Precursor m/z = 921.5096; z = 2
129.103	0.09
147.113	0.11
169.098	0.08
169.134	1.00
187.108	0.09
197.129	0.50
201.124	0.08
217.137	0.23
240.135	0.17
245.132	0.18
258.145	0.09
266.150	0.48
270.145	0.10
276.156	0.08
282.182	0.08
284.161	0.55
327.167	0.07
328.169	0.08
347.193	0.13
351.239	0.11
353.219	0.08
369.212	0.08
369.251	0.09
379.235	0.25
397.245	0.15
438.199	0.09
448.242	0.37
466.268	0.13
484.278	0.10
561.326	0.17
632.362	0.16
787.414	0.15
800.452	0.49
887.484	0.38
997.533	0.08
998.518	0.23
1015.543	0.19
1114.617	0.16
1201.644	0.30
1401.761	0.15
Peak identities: 147.113 = y1; 276.156 = y2; 347.193 = y3; 448.242 = y4; 561.326 = y5; 632.362 = y6; 800.452 = y8; 887.484 = y9; 1015.543 = y10; 1114.617 = y11; 1201.644 = y12; 1401.761 = y14; 245.132 = b2; 129.103 = y1-H2O; 258.145 = y2-H2O; 997.533 = y10-H2O; 998.518 = y10-NH3; 217.137 = a2; 169.098 = internal PA; 169.134 = internal PV-CO; 187.108 = internal VS; 197.129 = internal PV; 201.124 = internal SL; 240.135 = internal PAA; 266.150 = internal PVS-H2O; 284.161 = internal PVS; 327.167 = internal SPAA; 328.169 = internal MPV; 353.219 = internal PAAL; 397.245 = internal PVSL; 484.278 = internal PVSLS
Potential peptides:
1. LMPVSLSVQSPAALTAEK | 0.99
Mods: none | Chemical formula: C81H140N20O26S | Monoisotopic mass: 1840.9968 Da | Mass error: +4.2 ppm | Matched intensity: 87% | Backbone bonds with an ion: 13 of 17 | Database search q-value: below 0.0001 | Protein: Protein HIRA (HIRA, P54198) | Species: Homo sapiens

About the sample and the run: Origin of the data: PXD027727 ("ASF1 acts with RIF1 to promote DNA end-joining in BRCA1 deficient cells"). The biological source of the sample is Homo sapiens. Recorded for this sample: strain: HEK293T; material: cells; genotype: overexpression of SFB-tagged ASF1A; treatment: bait: SFB-ASF1A; extract: tandem affinity purification. Proteins were proteolysed with trypsin. Spectra from Q Exactive HF, fragmentation method HCD.